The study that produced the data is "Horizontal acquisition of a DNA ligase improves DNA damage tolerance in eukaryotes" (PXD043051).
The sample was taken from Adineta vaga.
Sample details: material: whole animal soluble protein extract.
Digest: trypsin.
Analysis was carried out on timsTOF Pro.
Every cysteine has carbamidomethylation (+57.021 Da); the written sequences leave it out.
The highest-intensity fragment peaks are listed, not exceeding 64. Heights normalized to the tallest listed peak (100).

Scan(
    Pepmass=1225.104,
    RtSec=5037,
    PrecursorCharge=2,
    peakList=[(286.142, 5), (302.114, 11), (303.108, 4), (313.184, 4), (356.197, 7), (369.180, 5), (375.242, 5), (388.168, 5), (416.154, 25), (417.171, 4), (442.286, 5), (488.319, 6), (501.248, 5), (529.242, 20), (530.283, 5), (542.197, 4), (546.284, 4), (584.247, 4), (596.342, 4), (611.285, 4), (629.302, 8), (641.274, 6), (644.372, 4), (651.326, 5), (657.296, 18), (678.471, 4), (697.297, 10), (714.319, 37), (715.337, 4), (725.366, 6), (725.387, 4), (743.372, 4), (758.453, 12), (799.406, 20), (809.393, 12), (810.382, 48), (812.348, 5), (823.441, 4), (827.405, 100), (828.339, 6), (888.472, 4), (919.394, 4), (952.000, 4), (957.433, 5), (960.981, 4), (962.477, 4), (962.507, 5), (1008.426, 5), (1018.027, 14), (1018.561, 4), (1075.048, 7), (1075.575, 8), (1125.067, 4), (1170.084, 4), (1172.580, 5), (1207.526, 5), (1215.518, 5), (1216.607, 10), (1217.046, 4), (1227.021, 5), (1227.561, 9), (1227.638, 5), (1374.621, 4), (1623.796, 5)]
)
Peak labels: 302.114 = b(2), 375.242 = y(3), 388.168 = a(3), 416.154 = b(3), 488.319 = y(4), 501.248 = a(4), 529.242 = b(4), 629.302 = a(5), 657.296 = b(5), 697.297 = b(6)-NH3, 714.319 = b(6), 758.453 = y(7), 799.406 = a(7), 809.393 = b(7)-H2O, 810.382 = b(7)-NH3, 827.405 = b(7), 960.981 = y(18)++, 1075.575 = y(10), 1216.607 = precursor-NH3++, 1227.561 = b(11), 1374.621 = b(12)
Putative peptide: DWNIQGLPSDTFSTENGVIVTR
Posterior probability: 99%
Lower-ranked matches: none
Mods: none
Calculated monoisotopic mass: 2448.1921 Da
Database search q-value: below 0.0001